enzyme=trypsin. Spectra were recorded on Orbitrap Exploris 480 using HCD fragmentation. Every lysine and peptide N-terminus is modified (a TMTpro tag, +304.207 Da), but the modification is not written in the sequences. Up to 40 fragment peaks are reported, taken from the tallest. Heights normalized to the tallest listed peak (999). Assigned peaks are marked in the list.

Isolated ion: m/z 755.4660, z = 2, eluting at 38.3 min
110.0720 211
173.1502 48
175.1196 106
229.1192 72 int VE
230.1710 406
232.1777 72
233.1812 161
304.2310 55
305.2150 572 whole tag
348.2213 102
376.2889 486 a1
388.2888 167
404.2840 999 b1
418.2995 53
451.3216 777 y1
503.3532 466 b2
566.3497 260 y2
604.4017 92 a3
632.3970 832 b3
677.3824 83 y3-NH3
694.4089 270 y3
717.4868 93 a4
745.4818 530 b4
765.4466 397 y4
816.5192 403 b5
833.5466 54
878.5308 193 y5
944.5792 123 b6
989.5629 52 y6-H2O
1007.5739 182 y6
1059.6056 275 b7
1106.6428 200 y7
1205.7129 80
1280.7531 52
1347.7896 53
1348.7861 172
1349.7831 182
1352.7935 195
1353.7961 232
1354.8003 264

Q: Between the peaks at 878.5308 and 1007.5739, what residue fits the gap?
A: A residue mass of 129.0426, that of glutamate (E), matches the observed gap of 129.0431.

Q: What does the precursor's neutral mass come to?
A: 1508.917 Da, the result of (m/z minus 1.00728) times 2.

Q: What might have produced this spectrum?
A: {"VVELAQDK": "99%"}

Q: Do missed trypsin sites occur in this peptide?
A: No.